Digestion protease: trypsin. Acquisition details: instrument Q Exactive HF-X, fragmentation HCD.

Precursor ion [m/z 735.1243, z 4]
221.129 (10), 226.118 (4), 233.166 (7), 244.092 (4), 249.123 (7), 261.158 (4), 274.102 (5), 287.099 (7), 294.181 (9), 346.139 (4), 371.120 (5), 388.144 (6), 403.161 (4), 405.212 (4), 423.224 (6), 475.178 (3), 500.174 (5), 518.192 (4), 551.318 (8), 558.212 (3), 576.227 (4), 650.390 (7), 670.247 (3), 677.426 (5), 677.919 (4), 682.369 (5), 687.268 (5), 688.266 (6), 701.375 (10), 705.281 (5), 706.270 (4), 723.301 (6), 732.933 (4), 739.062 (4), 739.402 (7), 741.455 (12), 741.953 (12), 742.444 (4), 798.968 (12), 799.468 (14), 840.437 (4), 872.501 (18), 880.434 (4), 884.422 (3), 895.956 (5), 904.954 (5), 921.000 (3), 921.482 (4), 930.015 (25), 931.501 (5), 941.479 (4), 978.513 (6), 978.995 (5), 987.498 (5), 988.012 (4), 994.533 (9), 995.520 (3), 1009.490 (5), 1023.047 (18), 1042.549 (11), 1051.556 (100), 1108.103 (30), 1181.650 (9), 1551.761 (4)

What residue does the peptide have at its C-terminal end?
Lysine, symbol K.

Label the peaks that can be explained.
221.129 = int(TF-CO), 233.166 = int(FL-CO), 244.092 = int(DQ), 249.123 = int(TF), 261.158 = int(FL), 274.102 = int(GDT), 287.099 = int(NGD), 294.181 = y2, 388.144 = int(TNGD), 405.212 = y3-H2O, 423.224 = y3, 475.178 = b5, 551.318 = y4, 558.212 = b6-H2O, 576.227 = b6, 650.390 = y5, 677.426 = y11++, 682.369 = y17+++, 701.375 = y18+++, 705.281 = b7-H2O, 706.270 = b7-NH3, 723.301 = b7, 732.933 = y12-NH3++, 739.062 = y19+++, 739.402 = y19+++ isotope, 741.455 = y12++, 741.953 = y12++ isotope, 798.968 = y13++, 799.468 = y13++ isotope, 872.501 = y14++, 921.000 = y15-H2O++, 930.015 = y15++, 994.533 = y16++, 1023.047 = y17++, 1042.549 = y18-H2O++, 1051.556 = y18++, 1108.103 = y19++, 1181.650 = y20++

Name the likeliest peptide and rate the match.
STNGDTFLGGEDFDQALLRHIVKEFK (confidence 99%)